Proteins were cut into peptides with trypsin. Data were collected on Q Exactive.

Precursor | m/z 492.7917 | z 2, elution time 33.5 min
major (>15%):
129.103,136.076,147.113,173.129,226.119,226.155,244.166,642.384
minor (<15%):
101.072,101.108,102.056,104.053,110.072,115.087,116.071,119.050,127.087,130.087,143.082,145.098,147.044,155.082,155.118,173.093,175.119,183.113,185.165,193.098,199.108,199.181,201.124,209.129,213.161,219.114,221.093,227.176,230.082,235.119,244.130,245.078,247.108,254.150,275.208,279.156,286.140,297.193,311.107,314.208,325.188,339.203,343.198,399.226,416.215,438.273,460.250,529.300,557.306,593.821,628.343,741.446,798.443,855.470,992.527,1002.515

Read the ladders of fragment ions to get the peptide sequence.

Converting the precursor at m/z 492.7917 (2+) to neutral mass gives 983.569 Da.

Stepping through the y ions from the C-terminus, beginning from water plus a proton (19.018):
y1 147.113: +128.095 = K
y2 244.166: +97.053 = P
y4 416.215: +172.049 = a mass that would fit D + G
y5 529.300: +113.085 = L/I
y6 642.384: +113.084 = L/I
y7 741.446: +99.062 = V
Between the last y ion and the whole peptide (MH+): 243.13 = a mass that would fit D + K, or R + S

From the N-terminus, the b series, with one proton (1.007) as its origin:
b2 143.082: +142.075 = tentatively A + A
b3 244.130: +101.048 = T
b4 343.198: +99.068 = V

Together the steps give {142.075}TVLL{172.049}PK, with each open stretch written as its mass. L = Leu or Ile.

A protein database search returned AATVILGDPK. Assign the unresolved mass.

The gap of 142.075 is AA, calculated 142.074.
The gap of 172.049 is GD, calculated 172.048.
Total: 983.565 Da calculated, 983.569 Da from the precursor.

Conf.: confident
Fragment matches: 101.108: imm K | 115.087: a2 | 129.103: y1-H2O | 130.087: y1-NH3 | 143.082: b2 | 145.098: int(AT-CO) | 147.113: y1 | 155.082: int(AT-H2O) | 173.093: int(AT) | 173.129: int(TV-CO) | 183.113: int(TV-H2O) | 185.165: int(VI-CO) | 199.181: int(IL-CO) | 201.124: int(TV) | 213.161: int(VI) | 226.119: b3-H2O | 226.155: y2-H2O | 227.176: int(IL) | 244.130: b3 | 244.166: y2 | 286.140: int(LGD) | 314.208: int(TVI) | 325.188: b4-H2O | 343.198: b4 | 399.226: int(ILGD) | 416.215: y4 | 438.273: b5-H2O | 529.300: y5 | 642.384: y6 | 741.446: y7
Likely co-fragmented peptide: YGAPPHGGIAPGLDR, charge 3, m/z 493.26; its peaks: 175.119: y1 | 221.093: b2 | 460.250: y4 | 557.306: y5 | 628.343: y6 | 855.470: y9 | 992.527: y10